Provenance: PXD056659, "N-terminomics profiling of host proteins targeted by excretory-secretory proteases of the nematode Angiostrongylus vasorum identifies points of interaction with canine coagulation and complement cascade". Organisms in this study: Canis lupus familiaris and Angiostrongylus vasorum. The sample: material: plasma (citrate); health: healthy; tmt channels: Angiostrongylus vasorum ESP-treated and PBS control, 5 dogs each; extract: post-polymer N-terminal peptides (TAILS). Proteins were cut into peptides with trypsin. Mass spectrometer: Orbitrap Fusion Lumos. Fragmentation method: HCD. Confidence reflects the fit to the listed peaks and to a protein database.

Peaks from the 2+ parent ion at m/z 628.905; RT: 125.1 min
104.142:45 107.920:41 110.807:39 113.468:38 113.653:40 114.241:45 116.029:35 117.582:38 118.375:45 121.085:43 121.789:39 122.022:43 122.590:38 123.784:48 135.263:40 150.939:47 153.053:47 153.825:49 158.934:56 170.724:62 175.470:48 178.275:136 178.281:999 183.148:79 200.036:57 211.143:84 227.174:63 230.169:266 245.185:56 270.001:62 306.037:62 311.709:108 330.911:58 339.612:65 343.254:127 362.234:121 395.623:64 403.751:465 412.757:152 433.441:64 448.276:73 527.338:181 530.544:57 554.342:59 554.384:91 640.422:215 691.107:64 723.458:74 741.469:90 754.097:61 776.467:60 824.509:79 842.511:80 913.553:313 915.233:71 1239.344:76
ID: [+229.1629]-IPSLTTAVLL
Confidence: almost certain
Modifications: a TMT 6/10/11-plex tag on the N-terminus
Theoretical neutral mass: 1255.7954 Da
Intensity explained: 27%
Bond coverage: 7 of 9
From protein: Hepatocyte growth factor activator serine proteases (HGFAC, Q6QNF4)
Neutral mass: 1255.795 Da
Termini: one end was not made by the enzyme
Stretches of unproven order: P2-S3
What each peak is:
- y2, 245.185
- b1, 343.254
- b3, 527.338
- b4, 640.422
- b5, 741.469
- b6, 842.511
- b7, 913.553
- y2-H2O, 227.174
- b5-H2O, 723.458
- b6-H2O, 824.509
- cleaved tag, 230.169